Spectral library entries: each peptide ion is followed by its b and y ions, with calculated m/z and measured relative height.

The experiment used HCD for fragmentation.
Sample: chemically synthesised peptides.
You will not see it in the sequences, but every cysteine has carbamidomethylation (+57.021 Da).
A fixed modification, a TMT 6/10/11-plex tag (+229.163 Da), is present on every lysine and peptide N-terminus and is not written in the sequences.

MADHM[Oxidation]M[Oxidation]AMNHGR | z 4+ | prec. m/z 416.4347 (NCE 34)
[175.119, 300] y1;[185.103, 290] y3^2+;
[232.140, 619] y2;[242.125, 60] y4^2+;
[307.645, 80] y5^2+;[342.670, 470] b4^2+;
[343.164, 200] y6^2+;[361.211, 90] b1;
[369.199, 370] y3;[416.188, 370] b5^2+;
[416.681, 160] y7^2+;[432.248, 160] b2;
[483.242, 290] y4;[489.706, 210] b6^2+;
[490.199, 100] y8^2+;[525.224, 50] b7^2+;
[547.275, 999] b3;[614.283, 130] y5;
[684.334, 100] b4;[685.320, 130] y6

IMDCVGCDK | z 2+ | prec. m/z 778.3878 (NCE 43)
[343.254, 699] b1;[376.276, 999] y1;
[474.295, 310] b2;[491.303, 150] y2;
[589.322, 939] b3;[651.333, 130] y3;
[708.355, 330] y4;[749.352, 290] b4;
[807.423, 80] y5;[848.421, 60] b5;
[905.442, 80] b6;[967.454, 80] y6;
[1065.473, 40] b7;[1180.500, 60] b8;
[1213.521, 40] y8

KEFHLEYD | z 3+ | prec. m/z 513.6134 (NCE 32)
[134.045, 50] y1;[297.108, 150] y2;
[358.739, 60] b2^2+;[432.273, 180] b3^2+;
[500.803, 999] b4^2+;[557.345, 160] b5^2+;
[621.866, 250] b6^2+

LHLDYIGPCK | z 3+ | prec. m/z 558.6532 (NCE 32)
[240.660, 40] b2^2+;[268.657, 30] y2^2+;
[297.202, 30] b3^2+;[317.183, 400] y3^2+;
[343.254, 40] b1;[345.694, 270] y4^2+;
[354.716, 999] b4^2+;[376.276, 240] y1;
[402.236, 20] y5^2+;[436.247, 390] b5^2+;
[480.313, 140] b2;[492.789, 30] b6^2+;
[521.300, 40] b7^2+;[536.306, 290] y2;
[593.397, 60] b3;[633.359, 380] y3;
[690.381, 839] y4;[708.424, 390] b4;
[803.465, 60] y5;[871.488, 300] b5;
[966.528, 20] y6;[984.572, 100] b6;
[1041.593, 70] b7

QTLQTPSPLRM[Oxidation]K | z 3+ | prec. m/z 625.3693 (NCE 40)
[358.229, 741] b1;[376.276, 515] y1;
[459.276, 560] b2;[523.311, 61] y2;
[537.321, 45] y7^2+;[572.361, 772] b3;
[700.419, 999] b4;[758.940, 45] y11^2+;
[801.467, 772] b5;[898.520, 30] b6;
[985.552, 272] b7;[1073.634, 30] y7;
[1082.604, 45] b8;[1195.688, 166] b9

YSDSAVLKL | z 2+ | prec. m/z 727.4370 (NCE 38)
[393.234, 450] b1;[480.266, 180] b2;
[489.360, 559] y2;[595.292, 999] b3;
[602.444, 509] y3;[661.890, 589] b8^2+;
[682.325, 270] b4;[701.512, 220] y4;
[753.362, 599] b5;[772.549, 160] y5;
[852.430, 669] b6;[859.581, 509] y6;
[965.514, 400] b7;[974.608, 100] y7;
[1061.640, 320] y8